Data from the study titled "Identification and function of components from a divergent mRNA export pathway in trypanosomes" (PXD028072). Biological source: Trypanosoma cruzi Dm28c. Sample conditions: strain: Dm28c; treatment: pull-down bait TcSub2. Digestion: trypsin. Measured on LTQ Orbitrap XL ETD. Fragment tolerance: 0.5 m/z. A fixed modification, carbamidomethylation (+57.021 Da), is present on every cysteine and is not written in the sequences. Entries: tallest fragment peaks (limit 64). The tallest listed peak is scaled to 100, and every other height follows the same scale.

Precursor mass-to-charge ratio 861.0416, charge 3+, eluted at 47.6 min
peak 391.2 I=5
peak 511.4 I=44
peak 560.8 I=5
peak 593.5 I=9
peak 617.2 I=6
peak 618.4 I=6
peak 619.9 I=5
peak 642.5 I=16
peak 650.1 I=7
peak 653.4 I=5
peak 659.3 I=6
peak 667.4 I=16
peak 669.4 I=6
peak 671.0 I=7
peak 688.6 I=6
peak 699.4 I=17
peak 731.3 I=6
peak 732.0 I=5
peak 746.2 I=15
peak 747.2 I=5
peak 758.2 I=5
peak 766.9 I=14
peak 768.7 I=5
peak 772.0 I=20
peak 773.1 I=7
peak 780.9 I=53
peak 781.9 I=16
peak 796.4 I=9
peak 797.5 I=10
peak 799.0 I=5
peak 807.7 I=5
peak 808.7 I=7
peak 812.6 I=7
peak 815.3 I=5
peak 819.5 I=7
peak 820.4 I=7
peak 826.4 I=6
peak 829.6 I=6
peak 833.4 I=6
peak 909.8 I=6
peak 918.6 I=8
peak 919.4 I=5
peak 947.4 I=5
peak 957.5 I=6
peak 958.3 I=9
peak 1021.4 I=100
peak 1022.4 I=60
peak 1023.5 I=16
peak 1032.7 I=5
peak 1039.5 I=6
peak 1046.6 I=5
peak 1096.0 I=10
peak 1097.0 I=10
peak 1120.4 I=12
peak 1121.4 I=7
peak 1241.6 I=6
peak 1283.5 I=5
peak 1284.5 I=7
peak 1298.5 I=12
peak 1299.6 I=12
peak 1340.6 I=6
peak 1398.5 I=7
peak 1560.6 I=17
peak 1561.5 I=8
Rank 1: SREEDEPNYYGGYPQEYLSER
Match confidence: 99%
Formula: C112H157N29O42
Precursor error: -0.4 ppm
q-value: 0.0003
Source protein: C2 domain-containing protein (TCDM_06709, V5BG00)
Protein positions: 756-776
Order not shown by the fragments: S1-D5, P7-Y9, P14-Q15, S19-R21
Peak labels:
1021.4,y8
1022.4,y8 isotope
780.9,b13++
511.4,y8++
772.0,b13-H2O++
699.4,b12++
1560.6,b13
642.5,b10++
667.4,y5
746.2,b6
1298.5,y11
1299.6,y11 isotope
1120.4,b9
1096.0,b18++ or y18-H2O++
796.4,y6
958.3,b16++
1561.5,b13 isotope
918.6,y15++
1121.4,b9 isotope
1039.5,b17++
731.3,y12++
617.2,b5
1241.6,y10
1340.6,b11
560.8,b9++
1283.5,b10
747.2,b6 isotope
815.3,a7
391.2,y3